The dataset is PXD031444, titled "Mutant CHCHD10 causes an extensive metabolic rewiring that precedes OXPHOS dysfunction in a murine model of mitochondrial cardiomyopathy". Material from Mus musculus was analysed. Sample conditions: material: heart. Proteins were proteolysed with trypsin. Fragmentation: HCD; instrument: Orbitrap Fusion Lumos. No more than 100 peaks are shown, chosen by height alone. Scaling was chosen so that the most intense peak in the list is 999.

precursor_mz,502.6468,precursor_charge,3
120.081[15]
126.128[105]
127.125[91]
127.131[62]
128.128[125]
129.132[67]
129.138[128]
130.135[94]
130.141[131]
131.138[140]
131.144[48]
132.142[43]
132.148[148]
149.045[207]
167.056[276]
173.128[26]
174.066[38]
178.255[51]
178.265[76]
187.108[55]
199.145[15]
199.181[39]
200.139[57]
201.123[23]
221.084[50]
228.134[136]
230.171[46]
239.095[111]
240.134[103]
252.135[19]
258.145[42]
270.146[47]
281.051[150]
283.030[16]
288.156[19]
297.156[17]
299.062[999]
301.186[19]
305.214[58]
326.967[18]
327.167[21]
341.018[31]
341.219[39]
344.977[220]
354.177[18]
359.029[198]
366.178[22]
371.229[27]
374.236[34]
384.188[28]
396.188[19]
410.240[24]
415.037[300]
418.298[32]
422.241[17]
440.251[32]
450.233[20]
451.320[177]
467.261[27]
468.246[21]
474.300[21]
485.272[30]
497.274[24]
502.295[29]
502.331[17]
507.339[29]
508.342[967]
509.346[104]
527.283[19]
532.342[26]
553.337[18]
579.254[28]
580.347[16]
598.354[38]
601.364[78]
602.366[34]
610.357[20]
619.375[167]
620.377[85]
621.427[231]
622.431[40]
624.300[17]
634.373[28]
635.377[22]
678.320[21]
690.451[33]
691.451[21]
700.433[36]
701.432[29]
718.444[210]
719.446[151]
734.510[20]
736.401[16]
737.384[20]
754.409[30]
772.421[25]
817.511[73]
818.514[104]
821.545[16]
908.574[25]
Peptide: GSIINISSIIGK[TMTpro]
Confidence: very strong, 99%
Modifications: a TMTpro tag on K12
Chemical formula: C61[13C]7H121N15[15N]2O20
Theoretical neutral mass: 1504.9149 Da
Backbone bonds with an ion: 9 of 11
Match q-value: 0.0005
Taxon: Mus musculus
Observed mass: 1504.919 Da
Fragment matches:
| m/z | ion |
|---|---|
| 451.320 | y1 |
| 508.342 | y2 |
| 621.427 | y3 |
| 734.510 | y4 |
| 821.545 | y5 |
| 908.574 | y6 |
| 258.145 | b3 |
| 371.229 | b4 |
| 485.272 | b5 |
| 598.354 | b6 |
| 772.421 | b8 |
| 240.134 | b3-H2O |
| 467.261 | b5-H2O |
| 468.246 | b5-NH3 |
| 580.347 | b6-H2O |
| 754.409 | b8-H2O |
| 270.146 | int(ISS-H2O) |
| 288.156 | int(ISS) |
| 341.219 | int(IIN) |
| 305.214 | whole tag |
| 126.128 | reporter ion |
| 127.125 | reporter ion |
| 127.131 | reporter ion |
| 128.128 | reporter ion |
| 129.132 | reporter ion |
| 129.138 | reporter ion |
| 130.135 | reporter ion |
| 130.141 | reporter ion |
| 131.138 | reporter ion |
| 131.144 | reporter ion |
| 132.142 | reporter ion |
| 132.148 | reporter ion |
| 509.346 | y2 13C |
| 622.431 | y3 13C |